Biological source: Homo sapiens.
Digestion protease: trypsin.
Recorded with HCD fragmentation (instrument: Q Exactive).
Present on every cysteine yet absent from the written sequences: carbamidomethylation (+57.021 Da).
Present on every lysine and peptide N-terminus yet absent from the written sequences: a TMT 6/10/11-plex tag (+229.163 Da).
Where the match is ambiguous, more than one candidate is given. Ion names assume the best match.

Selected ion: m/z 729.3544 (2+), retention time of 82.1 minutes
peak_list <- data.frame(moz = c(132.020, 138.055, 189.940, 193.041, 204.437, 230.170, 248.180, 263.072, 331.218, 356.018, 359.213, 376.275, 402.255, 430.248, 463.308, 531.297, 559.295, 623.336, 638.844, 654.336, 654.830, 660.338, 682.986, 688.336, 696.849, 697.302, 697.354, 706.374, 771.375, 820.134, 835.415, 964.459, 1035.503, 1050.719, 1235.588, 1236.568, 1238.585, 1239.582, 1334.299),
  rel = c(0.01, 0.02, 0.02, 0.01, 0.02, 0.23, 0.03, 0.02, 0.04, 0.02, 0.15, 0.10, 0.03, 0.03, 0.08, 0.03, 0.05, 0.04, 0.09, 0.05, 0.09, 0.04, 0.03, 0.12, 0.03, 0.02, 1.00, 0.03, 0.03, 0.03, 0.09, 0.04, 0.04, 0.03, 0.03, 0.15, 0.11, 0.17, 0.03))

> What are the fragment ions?
376.275  y1+ +K
463.308  y2+ +S
623.336  y3+ +C
359.213  b1+ +E
430.248  b2+ +A
559.295  b3+ +E
688.336  b4+ +E
706.374  y4-CH4SO+
835.415  y5-CH4SO+
964.459  y6-CH4SO+
1035.503  y7-CH4SO+
771.375  b5-CH4SO+
331.218  a1+
402.255  a2+
531.297  a3+
660.338  a4+
697.354  parent-CH4SO++
230.170  tag ion

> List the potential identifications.
* EAEEM[Oxidation]CSK: very high

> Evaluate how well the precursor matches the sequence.
We calculate m/z 729.3545, so the error is -0.1 ppm.

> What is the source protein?
N-alpha-acetyltransferase 15, NatA auxiliary subunit (NAA15, Q9BXJ9), residues 460 to 467; the same sequence is also encoded elsewhere (other genes: 1).

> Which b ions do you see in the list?
b1, b2, b3 and b4.